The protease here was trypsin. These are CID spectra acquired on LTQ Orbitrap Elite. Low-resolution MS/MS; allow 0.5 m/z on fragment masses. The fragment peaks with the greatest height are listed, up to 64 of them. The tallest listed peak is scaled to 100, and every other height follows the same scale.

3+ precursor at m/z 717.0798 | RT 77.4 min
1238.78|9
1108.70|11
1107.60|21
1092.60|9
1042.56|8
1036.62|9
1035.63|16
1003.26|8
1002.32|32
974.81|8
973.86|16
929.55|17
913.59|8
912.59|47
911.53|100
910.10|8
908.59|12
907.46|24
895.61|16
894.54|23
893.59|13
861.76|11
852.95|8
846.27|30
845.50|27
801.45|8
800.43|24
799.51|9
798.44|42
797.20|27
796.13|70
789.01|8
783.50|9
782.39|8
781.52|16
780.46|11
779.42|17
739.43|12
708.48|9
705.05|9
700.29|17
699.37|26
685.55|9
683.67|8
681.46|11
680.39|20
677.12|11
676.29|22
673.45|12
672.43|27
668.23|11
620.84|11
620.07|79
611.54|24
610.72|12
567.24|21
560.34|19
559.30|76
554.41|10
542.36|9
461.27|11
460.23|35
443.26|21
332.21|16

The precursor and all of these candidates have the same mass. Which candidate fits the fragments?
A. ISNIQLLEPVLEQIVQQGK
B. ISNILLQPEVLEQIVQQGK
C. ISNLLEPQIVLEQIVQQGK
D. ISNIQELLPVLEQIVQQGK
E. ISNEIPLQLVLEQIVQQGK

Result: D, ISNIQELLPVLEQIVQQGK. The matched b and y ions number 15 for A, 11 for B, 11 for C, 17 for D and 11 for E.

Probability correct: 99%
Labelled peaks: 332.21 [y(3)]; 460.23 [y(4)]; 559.30 [y(5)]; 672.43 [y(6)]; 800.43 [y(7)]; 929.55 [y(8)]; 1042.56 [y(9)]; 1238.78 [y(11)]; 620.07 [y(11)^2]; 861.76 [y(15)^2]; 798.44 [b(7)]; 911.53 [b(8)]; 1107.60 [b(10)]; 554.41 [b(10)^2]; 739.43 [b(13)^2]; 796.13 [b(14)^2]; 845.50 [b(15)^2]; 973.86 [b(17)^2]; 1002.32 [b(18)^2]; 443.26 [y(4)-NH3]; 461.27 [y(4) 13C]; 560.34 [y(5) 13C]; 673.45 [y(6) 13C]; 799.51 [b(7) 13C]; 801.45 [y(7) 13C]; 912.59 [b(8) 13C]; 1108.70 [b(10) 13C]